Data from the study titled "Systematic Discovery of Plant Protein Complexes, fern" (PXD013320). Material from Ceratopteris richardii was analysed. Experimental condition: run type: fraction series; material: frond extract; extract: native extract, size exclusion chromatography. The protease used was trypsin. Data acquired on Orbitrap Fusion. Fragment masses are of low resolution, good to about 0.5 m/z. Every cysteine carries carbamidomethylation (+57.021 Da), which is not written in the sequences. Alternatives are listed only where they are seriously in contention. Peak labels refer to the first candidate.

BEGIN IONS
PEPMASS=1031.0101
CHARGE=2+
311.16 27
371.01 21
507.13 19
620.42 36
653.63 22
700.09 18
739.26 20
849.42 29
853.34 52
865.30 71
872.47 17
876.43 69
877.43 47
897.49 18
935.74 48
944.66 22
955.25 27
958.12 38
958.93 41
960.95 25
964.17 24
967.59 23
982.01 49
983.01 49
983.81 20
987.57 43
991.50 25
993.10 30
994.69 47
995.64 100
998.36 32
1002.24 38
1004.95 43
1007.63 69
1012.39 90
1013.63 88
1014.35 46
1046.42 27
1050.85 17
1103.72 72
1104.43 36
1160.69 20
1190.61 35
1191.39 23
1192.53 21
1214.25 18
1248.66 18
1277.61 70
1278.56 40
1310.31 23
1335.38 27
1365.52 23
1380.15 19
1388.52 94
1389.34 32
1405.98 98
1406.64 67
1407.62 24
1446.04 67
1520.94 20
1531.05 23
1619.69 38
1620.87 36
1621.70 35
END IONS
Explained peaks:
876.43 → y7
1046.42 → y9
1103.72 → y10
1190.61 → y11
1277.61 → y12
1619.69 → y15
311.16 → b3-H2O
853.34 → b8-H2O
877.43 → y7 isotope
1278.56 → y12 isotope
1620.87 → y15 isotope
Ranked matches:
- EQAITIQSSGGLSEEDIQR, probability 0.90
Modified residues: none | Chemical formula: C84H141N25O35 | Monoisotopic mass: 2060.0022 Da | Backbone bonds with an ion: 6 of 18 | Protein match: Uncharacterized protein (KP509_15G007500, A0A8T2T2F8) | Species: Ceratopteris richardii | Order taken from the database: E1-I4, T5-Q7, G11-L12, S13-R19